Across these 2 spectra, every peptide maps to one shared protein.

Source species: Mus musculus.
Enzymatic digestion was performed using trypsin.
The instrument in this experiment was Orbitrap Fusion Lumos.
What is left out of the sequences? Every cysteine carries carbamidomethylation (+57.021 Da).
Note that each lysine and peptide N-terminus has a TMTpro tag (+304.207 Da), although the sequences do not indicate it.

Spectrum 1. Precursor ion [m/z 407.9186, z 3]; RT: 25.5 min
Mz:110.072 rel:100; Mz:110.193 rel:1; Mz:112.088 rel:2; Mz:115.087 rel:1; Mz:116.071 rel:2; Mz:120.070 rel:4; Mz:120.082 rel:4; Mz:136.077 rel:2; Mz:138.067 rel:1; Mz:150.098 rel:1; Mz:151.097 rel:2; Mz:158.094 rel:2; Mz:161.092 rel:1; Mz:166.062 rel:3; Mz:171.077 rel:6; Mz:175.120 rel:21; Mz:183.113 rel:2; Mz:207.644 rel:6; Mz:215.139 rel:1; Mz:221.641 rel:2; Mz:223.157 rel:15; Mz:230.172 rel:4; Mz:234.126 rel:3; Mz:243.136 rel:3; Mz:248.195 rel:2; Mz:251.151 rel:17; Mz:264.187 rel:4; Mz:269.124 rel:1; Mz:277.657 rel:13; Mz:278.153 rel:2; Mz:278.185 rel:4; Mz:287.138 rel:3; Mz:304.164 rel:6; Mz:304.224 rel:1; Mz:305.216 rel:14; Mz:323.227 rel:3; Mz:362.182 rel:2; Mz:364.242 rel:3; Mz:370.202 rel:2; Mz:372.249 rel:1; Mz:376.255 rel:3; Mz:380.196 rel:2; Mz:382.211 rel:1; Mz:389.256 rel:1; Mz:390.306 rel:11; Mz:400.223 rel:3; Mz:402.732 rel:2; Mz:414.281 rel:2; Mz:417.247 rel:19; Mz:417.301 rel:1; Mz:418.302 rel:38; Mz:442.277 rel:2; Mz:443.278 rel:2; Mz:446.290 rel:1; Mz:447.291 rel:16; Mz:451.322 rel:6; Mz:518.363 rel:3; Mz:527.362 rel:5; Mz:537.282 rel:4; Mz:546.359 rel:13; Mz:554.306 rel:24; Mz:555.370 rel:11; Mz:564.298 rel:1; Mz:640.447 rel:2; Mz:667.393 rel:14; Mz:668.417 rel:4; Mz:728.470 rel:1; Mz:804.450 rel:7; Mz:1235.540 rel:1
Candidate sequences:
- LHLHLER: 99%
Interpreted peaks: 110.07 is H immonium, 112.09 is R-NH3 immonium, 158.09 is y1-NH3, 175.12 is y1, 215.14 is internal LE-CO, 223.16 is internal HL-CO, 243.14 is internal LE, 251.15 is internal HL, 277.66 is y4++, 278.19 is b2++, 287.14 is y2-NH3, 304.16 is y2, 305.22 is tag ion, 362.18 is internal HLE-H2O, 380.20 is internal HLE, 390.31 is a1, 400.22 is y3-NH3, 402.73 is y6++, 417.25 is y3, 418.30 is b1, 527.36 is a2, 537.28 is y4-NH3, 554.31 is y4, 555.37 is b2, 640.45 is a3, 667.39 is y5, 804.45 is y6

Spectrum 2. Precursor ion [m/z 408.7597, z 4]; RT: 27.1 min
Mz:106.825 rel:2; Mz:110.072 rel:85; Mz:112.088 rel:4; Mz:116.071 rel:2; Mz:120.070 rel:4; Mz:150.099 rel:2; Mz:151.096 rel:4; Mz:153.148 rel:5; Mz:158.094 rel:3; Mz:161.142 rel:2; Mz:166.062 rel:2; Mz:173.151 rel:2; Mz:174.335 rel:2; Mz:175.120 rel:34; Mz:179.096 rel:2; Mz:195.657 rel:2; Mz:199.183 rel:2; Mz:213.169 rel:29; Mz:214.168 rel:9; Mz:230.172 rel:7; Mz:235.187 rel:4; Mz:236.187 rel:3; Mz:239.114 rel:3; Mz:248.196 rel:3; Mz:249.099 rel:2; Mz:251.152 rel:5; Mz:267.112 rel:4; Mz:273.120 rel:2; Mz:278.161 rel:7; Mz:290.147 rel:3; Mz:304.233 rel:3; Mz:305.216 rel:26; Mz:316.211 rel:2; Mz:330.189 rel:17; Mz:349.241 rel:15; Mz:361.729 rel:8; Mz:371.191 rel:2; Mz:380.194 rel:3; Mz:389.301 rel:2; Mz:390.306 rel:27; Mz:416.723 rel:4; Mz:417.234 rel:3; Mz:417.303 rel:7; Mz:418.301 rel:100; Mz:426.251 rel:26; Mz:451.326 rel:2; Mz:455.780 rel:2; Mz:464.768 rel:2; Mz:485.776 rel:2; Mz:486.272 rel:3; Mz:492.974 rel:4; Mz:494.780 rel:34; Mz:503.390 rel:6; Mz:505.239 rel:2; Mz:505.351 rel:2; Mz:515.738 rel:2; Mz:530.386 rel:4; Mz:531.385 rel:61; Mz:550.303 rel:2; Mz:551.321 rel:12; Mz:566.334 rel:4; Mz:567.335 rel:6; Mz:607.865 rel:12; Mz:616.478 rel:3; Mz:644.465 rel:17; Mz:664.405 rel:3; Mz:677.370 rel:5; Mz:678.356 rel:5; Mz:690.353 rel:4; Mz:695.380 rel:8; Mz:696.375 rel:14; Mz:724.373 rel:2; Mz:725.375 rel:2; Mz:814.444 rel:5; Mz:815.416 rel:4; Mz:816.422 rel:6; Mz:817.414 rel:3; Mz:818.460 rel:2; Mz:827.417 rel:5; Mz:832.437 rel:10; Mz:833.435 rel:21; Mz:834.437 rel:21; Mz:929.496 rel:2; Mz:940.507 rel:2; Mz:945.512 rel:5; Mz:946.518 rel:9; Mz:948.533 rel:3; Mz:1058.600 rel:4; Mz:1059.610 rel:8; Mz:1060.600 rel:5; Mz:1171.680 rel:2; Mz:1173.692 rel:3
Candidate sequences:
- LLLHEKDR: 99%
Interpreted peaks: 110.07 is H immonium, 112.09 is R-NH3 immonium, 158.09 is y1-NH3, 175.12 is y1, 239.11 is internal HE-CO, 249.10 is internal HE-H2O, 251.15 is internal LH, 267.11 is internal HE, 273.12 is y2-NH3, 290.15 is y2, 305.22 is tag ion, 330.19 is y5+++, 361.73 is y3++, 380.19 is internal LHE, 390.31 is a1, 418.30 is b1, 426.25 is y4++, 485.78 is y5-H2O++, 494.78 is y5++, 503.39 is a2, 531.39 is b2, 551.32 is y6++, 607.87 is y7++, 616.48 is a3, 644.47 is b3, 814.44 is internal HEKD

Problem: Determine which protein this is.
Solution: Seizure 6-like protein (Sez6l, Q6P1D5).

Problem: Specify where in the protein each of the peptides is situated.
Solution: LHLHLER (431-437), LLLHEKDR (438-445).

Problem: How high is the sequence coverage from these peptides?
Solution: Out of 963 residues, 15; that is 2%.